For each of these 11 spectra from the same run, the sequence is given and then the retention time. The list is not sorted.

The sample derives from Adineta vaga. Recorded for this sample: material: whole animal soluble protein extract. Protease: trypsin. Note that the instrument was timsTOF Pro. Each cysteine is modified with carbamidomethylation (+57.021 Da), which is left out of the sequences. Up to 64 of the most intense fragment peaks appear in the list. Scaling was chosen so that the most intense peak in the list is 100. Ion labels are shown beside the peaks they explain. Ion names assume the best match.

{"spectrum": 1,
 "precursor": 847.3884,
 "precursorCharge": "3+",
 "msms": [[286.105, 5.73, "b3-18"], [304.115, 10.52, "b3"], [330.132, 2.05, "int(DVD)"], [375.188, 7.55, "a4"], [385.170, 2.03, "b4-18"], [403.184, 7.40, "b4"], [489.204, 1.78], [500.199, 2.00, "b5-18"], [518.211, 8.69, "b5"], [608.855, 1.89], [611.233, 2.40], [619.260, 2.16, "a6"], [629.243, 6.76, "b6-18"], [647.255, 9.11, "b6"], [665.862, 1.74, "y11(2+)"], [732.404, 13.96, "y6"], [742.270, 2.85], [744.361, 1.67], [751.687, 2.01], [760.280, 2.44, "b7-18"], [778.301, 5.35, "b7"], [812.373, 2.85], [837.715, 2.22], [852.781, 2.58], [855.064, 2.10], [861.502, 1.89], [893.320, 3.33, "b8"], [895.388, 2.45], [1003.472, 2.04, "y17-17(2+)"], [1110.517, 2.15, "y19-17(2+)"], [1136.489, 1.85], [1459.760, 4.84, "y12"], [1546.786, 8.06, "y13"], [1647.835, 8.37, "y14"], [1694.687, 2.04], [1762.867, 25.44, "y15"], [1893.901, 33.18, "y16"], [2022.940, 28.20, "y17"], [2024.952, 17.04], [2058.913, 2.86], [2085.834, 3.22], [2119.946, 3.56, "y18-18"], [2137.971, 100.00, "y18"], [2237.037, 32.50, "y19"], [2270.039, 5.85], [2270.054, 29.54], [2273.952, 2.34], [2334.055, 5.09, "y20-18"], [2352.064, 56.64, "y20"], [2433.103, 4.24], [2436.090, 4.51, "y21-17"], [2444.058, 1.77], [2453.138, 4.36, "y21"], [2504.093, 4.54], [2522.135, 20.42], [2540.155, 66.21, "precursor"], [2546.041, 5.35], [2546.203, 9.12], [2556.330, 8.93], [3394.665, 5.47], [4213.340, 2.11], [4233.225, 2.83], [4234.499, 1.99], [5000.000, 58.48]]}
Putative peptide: STDVDEMDTSEDNLQKPNIFNK
How sure: 99%
RT (min): 53.5

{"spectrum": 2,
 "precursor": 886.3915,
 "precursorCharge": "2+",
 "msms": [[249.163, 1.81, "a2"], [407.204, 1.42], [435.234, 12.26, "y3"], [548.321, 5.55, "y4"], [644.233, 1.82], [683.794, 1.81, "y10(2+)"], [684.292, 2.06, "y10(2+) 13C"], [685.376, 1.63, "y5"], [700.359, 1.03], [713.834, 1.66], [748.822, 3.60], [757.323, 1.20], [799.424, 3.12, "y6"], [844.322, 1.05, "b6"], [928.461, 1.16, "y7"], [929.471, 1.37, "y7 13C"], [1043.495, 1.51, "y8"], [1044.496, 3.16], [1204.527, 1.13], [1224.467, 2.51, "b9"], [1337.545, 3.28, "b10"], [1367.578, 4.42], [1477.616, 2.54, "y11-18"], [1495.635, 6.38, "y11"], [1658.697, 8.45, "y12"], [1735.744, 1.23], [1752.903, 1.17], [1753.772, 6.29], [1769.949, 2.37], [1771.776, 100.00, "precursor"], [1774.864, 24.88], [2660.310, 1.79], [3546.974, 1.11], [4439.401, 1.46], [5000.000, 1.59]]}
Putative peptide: IYEYCDENHLPYR
How sure: 99%
RT (min): 38.8

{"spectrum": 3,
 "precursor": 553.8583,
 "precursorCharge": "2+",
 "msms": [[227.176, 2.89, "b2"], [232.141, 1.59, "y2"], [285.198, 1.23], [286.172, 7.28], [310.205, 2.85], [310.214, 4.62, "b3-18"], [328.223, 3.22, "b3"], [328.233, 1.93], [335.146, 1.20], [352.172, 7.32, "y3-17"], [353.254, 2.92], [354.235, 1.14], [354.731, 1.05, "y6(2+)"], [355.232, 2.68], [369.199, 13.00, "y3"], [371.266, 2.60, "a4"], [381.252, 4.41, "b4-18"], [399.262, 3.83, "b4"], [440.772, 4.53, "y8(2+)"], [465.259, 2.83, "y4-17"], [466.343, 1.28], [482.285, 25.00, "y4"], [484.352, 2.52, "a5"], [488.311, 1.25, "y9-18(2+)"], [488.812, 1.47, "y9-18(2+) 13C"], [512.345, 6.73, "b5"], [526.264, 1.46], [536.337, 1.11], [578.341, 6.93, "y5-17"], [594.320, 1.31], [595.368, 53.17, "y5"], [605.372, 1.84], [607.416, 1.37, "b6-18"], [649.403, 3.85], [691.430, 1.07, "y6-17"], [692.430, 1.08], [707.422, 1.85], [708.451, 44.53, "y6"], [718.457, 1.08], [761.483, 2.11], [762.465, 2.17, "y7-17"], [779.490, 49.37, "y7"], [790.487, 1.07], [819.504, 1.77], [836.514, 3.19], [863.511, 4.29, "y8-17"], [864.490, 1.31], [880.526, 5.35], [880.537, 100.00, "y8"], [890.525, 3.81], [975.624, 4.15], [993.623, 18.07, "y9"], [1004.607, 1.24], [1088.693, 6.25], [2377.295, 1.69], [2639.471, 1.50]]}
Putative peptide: LLTAIIIHGR
How sure: 99%
RT (min): 40.5

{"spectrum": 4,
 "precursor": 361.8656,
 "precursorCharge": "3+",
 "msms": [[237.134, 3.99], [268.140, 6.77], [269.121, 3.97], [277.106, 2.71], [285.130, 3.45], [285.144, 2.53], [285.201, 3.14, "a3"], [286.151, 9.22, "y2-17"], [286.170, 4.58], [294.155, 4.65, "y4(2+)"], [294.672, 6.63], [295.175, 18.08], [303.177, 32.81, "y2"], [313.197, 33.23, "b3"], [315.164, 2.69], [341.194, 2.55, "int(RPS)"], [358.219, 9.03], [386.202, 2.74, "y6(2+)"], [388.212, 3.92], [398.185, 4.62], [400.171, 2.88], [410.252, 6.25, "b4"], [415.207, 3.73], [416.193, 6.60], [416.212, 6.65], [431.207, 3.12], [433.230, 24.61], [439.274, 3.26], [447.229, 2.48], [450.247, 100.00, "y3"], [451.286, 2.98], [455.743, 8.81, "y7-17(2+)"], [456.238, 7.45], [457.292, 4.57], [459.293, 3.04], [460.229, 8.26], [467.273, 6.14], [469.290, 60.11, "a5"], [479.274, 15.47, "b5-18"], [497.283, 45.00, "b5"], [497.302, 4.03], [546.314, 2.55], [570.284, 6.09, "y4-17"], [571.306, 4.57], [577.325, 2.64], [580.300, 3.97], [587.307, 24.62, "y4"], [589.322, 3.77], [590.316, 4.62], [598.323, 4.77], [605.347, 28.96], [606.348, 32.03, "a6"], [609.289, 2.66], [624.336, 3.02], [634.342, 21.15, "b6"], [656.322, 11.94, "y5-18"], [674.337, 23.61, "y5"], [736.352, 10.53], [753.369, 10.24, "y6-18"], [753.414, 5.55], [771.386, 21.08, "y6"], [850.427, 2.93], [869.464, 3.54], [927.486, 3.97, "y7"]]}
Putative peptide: GVRPSHFQR
How sure: 99%
RT (min): 2.7

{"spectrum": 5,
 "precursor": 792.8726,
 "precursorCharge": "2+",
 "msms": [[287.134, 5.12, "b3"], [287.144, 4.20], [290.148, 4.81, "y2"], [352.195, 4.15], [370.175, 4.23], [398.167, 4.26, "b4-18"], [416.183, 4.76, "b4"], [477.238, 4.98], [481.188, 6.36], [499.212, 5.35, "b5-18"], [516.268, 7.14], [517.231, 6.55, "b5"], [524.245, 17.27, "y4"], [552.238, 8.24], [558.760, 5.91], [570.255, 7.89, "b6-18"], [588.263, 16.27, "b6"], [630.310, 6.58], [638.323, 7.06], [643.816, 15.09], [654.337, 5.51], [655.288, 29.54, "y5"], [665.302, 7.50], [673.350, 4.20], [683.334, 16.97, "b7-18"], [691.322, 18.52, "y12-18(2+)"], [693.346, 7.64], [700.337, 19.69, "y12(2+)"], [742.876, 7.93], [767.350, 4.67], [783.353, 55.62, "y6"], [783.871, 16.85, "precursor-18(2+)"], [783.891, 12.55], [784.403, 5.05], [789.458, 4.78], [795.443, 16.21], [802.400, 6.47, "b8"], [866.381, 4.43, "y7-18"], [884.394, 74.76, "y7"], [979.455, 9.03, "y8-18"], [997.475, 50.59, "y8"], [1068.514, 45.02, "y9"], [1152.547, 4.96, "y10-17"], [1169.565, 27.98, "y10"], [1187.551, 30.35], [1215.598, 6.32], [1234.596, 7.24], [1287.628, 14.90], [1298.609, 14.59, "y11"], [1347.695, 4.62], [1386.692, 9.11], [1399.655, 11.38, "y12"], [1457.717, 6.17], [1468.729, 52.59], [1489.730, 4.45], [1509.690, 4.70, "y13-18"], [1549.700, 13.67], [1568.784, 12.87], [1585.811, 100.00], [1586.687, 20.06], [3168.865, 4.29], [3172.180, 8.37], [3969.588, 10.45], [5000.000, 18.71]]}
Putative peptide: GQTETALTQMSFDR
How sure: 99%
RT (min): 48.1

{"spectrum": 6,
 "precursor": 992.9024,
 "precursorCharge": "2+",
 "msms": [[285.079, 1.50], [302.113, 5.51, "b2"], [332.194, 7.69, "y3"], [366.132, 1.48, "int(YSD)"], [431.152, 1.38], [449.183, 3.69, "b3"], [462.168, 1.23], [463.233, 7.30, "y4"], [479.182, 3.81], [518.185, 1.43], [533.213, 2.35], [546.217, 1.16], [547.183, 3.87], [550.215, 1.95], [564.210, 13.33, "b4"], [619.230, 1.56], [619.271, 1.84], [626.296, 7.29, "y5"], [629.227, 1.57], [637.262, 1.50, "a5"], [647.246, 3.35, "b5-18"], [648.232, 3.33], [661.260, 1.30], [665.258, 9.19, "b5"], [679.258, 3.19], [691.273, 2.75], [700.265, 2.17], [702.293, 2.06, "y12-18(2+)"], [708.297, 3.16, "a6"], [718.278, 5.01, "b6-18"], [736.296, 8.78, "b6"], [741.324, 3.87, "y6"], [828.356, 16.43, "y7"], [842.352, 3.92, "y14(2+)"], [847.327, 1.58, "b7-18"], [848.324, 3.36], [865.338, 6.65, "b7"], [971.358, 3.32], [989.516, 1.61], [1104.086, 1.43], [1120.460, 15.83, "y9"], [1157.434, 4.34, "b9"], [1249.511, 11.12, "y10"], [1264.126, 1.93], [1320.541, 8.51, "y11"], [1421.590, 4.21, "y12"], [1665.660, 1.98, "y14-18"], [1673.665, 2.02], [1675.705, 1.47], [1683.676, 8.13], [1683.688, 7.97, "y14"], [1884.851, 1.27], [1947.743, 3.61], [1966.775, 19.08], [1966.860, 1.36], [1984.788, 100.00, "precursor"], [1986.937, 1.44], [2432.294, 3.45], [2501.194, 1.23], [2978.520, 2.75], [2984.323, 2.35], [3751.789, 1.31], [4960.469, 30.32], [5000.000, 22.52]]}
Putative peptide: WDFDTAEEYSDYMGQK
How sure: 99%
RT (min): 71.7

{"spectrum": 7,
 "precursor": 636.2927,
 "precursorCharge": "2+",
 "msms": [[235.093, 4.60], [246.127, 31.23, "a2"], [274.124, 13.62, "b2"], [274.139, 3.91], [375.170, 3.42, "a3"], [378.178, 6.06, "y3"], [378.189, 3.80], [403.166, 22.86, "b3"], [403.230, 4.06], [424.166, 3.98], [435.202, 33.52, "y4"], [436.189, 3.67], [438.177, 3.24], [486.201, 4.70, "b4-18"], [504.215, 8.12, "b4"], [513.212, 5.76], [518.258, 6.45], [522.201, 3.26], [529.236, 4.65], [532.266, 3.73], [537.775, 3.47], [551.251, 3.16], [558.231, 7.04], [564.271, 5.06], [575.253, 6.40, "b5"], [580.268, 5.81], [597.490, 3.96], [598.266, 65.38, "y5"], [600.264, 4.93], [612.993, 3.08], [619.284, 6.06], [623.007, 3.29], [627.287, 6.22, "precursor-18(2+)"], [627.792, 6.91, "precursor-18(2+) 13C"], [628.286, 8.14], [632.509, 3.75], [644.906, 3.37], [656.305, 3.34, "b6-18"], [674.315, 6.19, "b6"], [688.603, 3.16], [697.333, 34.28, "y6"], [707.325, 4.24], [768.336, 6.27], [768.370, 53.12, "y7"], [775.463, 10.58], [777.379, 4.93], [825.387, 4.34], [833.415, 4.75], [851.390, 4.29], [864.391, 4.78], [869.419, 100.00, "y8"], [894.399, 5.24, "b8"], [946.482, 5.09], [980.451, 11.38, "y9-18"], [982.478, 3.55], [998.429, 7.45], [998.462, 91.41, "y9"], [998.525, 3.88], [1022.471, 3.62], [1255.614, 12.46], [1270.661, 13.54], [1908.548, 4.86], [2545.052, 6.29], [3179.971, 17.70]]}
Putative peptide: CLETAVYGACK
How sure: 99%
RT (min): 30.3

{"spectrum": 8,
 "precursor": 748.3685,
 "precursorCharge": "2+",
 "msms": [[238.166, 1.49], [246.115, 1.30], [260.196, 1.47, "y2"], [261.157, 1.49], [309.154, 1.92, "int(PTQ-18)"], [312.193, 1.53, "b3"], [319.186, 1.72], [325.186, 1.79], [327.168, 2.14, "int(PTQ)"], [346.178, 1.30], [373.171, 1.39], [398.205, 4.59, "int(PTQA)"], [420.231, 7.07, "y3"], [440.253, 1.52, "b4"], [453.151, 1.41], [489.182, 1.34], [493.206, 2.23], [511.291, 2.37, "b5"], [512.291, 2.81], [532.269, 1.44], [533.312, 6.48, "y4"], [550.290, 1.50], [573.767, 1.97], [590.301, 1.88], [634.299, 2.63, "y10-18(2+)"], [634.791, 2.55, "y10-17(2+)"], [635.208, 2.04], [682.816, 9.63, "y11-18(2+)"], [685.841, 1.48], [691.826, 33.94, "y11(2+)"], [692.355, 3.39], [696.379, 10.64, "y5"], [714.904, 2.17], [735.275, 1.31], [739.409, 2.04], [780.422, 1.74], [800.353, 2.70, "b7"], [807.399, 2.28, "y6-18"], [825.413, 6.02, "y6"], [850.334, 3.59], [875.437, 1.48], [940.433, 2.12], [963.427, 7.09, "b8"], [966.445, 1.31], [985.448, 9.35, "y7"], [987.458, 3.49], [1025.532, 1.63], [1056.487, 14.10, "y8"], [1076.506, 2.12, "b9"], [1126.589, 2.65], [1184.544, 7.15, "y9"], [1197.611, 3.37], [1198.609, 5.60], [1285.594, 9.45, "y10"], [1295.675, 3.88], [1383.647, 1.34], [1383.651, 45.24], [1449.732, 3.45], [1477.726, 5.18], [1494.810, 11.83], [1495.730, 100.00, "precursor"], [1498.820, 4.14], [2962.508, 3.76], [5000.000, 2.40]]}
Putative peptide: IPTQACEYICLK
How sure: 99%
RT (min): 51.4

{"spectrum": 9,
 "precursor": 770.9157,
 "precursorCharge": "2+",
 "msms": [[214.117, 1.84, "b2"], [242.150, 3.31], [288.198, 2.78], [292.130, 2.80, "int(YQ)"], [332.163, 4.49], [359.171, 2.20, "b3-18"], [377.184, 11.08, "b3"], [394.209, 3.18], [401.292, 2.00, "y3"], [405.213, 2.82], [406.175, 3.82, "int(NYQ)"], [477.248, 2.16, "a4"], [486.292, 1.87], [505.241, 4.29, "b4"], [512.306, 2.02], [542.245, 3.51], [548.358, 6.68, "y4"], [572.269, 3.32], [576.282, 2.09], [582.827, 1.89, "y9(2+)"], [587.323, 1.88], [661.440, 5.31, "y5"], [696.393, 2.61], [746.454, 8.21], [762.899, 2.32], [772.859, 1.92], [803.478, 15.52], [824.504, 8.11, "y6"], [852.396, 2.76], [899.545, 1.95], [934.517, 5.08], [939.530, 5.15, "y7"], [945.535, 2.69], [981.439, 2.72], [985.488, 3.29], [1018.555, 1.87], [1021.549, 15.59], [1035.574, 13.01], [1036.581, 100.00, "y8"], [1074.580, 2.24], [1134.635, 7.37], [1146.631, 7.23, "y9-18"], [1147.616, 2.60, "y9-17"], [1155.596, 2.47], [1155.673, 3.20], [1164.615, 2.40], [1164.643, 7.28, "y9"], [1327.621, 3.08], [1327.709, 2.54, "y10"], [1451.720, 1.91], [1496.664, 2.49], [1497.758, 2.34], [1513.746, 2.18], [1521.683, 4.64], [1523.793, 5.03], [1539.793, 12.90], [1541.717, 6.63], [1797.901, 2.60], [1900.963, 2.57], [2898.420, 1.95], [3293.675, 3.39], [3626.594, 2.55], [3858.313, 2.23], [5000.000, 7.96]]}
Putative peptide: VNYQPDYIFLLR
How sure: 99%
RT (min): 79.0

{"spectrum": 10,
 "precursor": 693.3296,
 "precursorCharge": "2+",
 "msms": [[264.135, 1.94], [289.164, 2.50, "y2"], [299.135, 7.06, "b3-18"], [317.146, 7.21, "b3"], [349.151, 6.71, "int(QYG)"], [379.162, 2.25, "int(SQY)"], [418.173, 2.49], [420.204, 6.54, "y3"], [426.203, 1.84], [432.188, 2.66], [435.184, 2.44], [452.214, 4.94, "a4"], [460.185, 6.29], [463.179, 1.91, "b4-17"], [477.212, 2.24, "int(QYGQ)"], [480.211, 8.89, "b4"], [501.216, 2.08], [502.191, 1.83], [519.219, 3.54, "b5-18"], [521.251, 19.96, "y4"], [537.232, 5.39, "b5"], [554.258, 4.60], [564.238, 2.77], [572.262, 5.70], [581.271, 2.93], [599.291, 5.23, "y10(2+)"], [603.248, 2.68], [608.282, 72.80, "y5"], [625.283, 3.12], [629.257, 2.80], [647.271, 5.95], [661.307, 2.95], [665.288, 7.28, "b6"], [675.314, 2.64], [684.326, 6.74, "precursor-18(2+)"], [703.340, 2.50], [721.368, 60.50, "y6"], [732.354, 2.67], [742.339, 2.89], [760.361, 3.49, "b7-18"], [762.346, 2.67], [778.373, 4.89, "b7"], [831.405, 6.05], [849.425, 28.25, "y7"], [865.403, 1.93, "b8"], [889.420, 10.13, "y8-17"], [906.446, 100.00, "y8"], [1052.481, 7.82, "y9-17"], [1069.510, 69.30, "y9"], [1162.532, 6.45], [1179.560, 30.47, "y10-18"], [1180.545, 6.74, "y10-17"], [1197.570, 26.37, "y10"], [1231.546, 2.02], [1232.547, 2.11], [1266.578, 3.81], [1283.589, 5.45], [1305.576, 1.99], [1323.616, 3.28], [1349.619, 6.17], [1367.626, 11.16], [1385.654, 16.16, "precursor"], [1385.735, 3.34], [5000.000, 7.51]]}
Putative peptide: TSQYGQLSTMNR
How sure: 99%
RT (min): 25.9

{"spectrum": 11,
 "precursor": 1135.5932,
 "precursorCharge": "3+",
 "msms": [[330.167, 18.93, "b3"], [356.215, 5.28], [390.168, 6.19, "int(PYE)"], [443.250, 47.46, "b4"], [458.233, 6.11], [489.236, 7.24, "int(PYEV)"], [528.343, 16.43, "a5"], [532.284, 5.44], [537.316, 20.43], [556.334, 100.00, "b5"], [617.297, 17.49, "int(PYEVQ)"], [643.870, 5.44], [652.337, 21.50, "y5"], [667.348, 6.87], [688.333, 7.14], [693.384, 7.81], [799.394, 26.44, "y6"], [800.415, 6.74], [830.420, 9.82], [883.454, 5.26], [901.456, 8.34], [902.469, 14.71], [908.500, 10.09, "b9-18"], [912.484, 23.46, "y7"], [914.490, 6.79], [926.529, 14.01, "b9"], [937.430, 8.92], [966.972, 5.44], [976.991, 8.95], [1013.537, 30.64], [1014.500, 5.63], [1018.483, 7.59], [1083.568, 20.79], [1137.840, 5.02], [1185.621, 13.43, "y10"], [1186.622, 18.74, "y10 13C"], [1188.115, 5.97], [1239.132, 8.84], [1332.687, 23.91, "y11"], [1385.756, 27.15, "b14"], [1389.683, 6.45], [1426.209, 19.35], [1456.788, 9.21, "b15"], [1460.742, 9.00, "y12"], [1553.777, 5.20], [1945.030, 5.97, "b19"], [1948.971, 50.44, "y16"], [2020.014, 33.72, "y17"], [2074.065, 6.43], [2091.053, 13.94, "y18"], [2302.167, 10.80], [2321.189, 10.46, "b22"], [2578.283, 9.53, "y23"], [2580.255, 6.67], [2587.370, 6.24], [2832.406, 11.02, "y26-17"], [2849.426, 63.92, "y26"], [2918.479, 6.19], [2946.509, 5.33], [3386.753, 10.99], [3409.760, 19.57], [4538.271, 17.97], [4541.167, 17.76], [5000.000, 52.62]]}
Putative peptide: SLELLPSSVSSTLAAPYEVQFTATLFDNLYK
How sure: 99%
RT (min): 100.2